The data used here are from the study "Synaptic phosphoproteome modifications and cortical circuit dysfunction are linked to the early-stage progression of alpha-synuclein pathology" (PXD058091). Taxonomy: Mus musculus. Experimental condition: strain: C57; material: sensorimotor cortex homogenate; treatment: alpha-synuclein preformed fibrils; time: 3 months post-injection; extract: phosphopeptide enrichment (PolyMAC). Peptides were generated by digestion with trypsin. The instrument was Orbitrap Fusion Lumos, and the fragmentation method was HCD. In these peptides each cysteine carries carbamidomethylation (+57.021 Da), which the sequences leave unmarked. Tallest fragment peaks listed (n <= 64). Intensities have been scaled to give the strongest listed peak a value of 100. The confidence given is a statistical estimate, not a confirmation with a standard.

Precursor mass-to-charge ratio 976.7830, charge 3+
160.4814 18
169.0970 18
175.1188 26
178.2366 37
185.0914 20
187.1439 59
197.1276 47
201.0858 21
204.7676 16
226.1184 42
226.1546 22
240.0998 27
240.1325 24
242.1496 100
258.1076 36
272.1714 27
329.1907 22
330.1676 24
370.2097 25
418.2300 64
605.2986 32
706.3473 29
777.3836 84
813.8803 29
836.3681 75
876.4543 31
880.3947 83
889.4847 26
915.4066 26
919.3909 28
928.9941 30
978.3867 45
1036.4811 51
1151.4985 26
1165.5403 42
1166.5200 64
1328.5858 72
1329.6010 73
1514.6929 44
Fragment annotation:
y(1): 175.12
y(6): 605.30
y(7): 706.35
y(8): 777.38
y(9): 876.45
y(10): 1036.48
y(12): 1328.59
b(3): 242.15
b(4): 370.21
Match: GALQIEQSEESDQGKYECVATNSAGTR
P(correct): 90%
Modified residues: only the fixed ones
Chemical formula: C118H190N36O49S
Calculated monoisotopic mass: 2927.3203 Da
Mass error: +2.3 ppm
Intensity explained: 29%
Bonds covered: 9 of 26
Order not fixed by the main ion series: G1-L3, I5-K15, Y16-E17, N22-T26